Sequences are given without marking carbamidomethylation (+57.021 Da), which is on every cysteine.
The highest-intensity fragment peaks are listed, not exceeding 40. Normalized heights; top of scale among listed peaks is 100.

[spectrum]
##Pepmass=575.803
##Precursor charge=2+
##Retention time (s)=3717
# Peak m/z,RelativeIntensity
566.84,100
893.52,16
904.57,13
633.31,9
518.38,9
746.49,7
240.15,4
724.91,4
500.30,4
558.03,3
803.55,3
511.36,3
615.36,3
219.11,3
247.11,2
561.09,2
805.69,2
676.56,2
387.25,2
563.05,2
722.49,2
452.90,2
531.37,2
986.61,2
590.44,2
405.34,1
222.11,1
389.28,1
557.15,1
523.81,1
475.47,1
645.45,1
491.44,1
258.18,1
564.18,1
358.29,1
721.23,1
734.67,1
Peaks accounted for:
389.28: y3 +LEK
746.49: y6 +LDE
893.52: y7 +F
511.36: y8++ +K
240.15: b2-H2O
518.38: y4 or b4
633.31: y5 or b5
566.84: p-H2O++
Peptide: EKFLDELEK
Certainty: 99%
Calculated monoisotopic mass: 1149.5918 Da
Share of listed intensity explained: 69%
Backbone bonds with an ion: 4 of 8
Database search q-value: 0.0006
Organism: Staphylococcus aureus
Measured neutral mass: 1149.591 Da

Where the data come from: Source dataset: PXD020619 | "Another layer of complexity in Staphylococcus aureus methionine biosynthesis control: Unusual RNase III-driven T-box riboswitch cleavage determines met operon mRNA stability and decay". Species of origin: Staphylococcus aureus subsp. aureus str. Newman. Conditions of this sample: strain: Newman; material: cells; medium: chemically defined medium without methionine; treatment: methionine addition after methionine deprivation; dose: 10 mM methionine; time: 240 min after methionine addition; method: Orbitrap Elite, label-free. Digestion of the proteins employed trypsin. Fragmented using CID. Expect fragment mass errors of up to 0.5 m/z.